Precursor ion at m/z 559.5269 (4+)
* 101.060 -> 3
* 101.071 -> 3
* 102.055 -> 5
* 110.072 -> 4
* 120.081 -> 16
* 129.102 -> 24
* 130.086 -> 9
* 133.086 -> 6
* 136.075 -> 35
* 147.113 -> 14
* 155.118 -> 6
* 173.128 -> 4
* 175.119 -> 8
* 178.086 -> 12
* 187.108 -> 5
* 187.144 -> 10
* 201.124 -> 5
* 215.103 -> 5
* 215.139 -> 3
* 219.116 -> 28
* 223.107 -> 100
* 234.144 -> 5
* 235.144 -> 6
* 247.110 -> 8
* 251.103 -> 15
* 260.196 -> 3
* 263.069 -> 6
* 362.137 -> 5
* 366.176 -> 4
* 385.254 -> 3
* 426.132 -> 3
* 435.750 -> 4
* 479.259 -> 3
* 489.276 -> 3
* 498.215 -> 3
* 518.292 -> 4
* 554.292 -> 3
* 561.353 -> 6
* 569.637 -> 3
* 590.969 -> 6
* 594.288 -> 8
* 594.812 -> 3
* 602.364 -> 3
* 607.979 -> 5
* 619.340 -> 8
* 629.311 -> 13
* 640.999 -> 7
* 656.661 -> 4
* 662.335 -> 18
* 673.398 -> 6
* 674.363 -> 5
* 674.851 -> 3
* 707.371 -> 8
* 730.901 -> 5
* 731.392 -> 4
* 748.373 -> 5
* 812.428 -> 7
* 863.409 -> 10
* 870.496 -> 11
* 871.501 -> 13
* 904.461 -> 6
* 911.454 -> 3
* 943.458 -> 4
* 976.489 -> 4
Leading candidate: SYVDM(ox)YLKDKLDETGNSLK
How sure: very strong
Chemical formula: C97H155N23O35S | Calculated mass: 2234.0777 Da | Mass error: +0.4 ppm | Protein match: DNA topoisomerase 2-alpha (TOP2A, P11388) | Location: 269-287 | Taxon: Homo sapiens | Measured neutral mass: 2234.078 Da | Residues the ladder does not order: S1-Y2, K8-K10, D12-E13, G15-S17
Peak labels: 147.113 = y1, 260.196 = y2, 518.292 = y5, 619.340 = y6, 863.409 = y8, 976.489 = y9, 674.363 = y12++, 730.901 = y13++, 812.428 = y14++, 590.969 = y15+++, 943.458 = y16++, 629.311 = y16+++, 662.335 = y17+++, 251.103 = b2, 129.102 = y1-H2O, 130.086 = y1-NH3, 223.107 = a2, 173.128 = int(SL-CO), 187.108 = int(VD-CO), 201.124 = int(SL), 215.103 = int(VD), 263.069 = int(DM(ox)), 362.137 = int(VDM(ox)), 426.132 = int(DM(ox)Y), 102.055 = imm(E), 136.075 = imm(Y)

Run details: The sample was sourced from Homo sapiens. Conditions of this sample: strain: primary erythroid progenitor (CFU-E) cells; material: whole cell lysate; clinical group: healthy donor; treatment: unstimulated, growth factor deprived; method: label-free LC-MS/MS, Q Exactive. Proteins were digested with trypsin. Fragmentation used: HCD.